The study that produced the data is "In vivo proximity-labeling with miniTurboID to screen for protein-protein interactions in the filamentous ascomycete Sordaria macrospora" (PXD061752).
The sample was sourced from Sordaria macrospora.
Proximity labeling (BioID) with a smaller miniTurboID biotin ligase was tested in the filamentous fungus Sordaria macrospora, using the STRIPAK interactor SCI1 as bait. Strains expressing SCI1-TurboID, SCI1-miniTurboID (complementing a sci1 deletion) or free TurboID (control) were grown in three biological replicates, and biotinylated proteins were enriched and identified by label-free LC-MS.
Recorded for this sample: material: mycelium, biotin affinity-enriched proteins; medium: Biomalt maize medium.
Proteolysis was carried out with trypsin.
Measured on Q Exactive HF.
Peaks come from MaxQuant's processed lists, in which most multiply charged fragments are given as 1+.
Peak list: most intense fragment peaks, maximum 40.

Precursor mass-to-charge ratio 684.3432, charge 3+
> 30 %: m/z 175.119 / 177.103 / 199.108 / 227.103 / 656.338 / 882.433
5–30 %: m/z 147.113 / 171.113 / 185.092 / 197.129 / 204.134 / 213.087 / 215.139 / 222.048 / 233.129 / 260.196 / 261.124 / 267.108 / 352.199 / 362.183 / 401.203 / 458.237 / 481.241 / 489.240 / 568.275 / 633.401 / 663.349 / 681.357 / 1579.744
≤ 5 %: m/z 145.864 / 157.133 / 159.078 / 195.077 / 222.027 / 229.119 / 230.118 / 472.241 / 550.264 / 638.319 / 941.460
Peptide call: TIHESLPYIDPEPTPADR
Certainty: near certain
Modified residues: none
Formula: C91H139N23O31
Mass error: +3.4 ppm
Share of listed intensity explained: 76%
Backbone bonds with an ion: 9 of 17
Species: Sordaria macrospora
Residues the ladder does not order: T1-I2, P7-D10, P11-E12, P13-T14, P15-D17
Interpreted peaks:
- 175.119: y1
- 458.237: y4
- 656.338: y6
- 882.433: y8
- 215.139: b2
- 352.199: b3
- 481.241: b4
- 568.275: b5
- 681.357: b6
- 197.129: b2-18
- 550.264: b5-18
- 663.349: b6-18
- 171.113: int PT-28
- 185.092: int DP-28
- 199.108: int PT
- 213.087: int DP
- 227.103: int PE
- 229.119: int ID
- 233.129: int PY-28
- 261.124: int PY
- 267.108: int HE